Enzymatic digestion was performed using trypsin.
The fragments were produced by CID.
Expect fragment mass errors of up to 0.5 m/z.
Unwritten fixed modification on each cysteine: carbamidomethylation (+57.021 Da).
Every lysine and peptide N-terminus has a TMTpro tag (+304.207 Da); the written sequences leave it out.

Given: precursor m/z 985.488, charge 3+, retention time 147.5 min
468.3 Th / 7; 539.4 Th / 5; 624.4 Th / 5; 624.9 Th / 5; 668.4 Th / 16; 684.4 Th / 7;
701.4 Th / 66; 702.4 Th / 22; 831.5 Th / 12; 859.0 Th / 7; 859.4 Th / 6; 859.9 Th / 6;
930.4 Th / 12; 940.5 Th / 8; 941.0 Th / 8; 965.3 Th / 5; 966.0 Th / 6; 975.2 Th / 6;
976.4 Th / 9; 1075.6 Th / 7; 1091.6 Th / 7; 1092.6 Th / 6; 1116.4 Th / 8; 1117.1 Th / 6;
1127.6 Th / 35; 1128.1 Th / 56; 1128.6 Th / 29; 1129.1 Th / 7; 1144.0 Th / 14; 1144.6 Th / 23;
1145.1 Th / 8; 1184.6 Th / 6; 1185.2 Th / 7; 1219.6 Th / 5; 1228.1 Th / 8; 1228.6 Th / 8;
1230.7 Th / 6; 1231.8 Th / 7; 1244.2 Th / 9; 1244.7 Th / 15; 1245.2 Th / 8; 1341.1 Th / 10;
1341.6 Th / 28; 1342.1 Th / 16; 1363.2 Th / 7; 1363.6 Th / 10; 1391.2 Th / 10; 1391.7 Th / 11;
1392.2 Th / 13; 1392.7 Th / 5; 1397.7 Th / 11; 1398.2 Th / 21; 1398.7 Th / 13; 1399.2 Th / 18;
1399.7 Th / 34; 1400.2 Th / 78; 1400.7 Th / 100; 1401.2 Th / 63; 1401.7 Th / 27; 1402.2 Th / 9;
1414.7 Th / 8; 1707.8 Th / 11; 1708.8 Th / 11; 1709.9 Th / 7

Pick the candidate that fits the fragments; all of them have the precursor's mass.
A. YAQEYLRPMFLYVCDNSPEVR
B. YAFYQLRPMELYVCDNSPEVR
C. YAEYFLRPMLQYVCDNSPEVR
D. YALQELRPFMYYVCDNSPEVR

Selected: C, YAEYFLRPMLQYVCDNSPEVR. A count of matched b and y ions gives 14 for A, 13 for B, 18 for C and 13 for D.

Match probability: 0.99
Annotated peaks:
  468.3 b1
  539.4 b2
  624.4 b7²⁺
  668.4 b3
  701.4 y6
  702.4 y6 M+1
  831.5 b4
  859.0 b11²⁺
  940.5 b12²⁺
  976.4 y8
  1075.6 y9
  1091.6 b6
  1092.6 b6 M+1
  1127.6 b15²⁺
  1144.0 y18²⁺
  1184.6 b16²⁺
  1228.1 b17²⁺
  1230.7 b7-NH3
  1244.2 y20²⁺
  1341.1 b19²⁺
  1707.8 y14
  1708.8 y14 M+1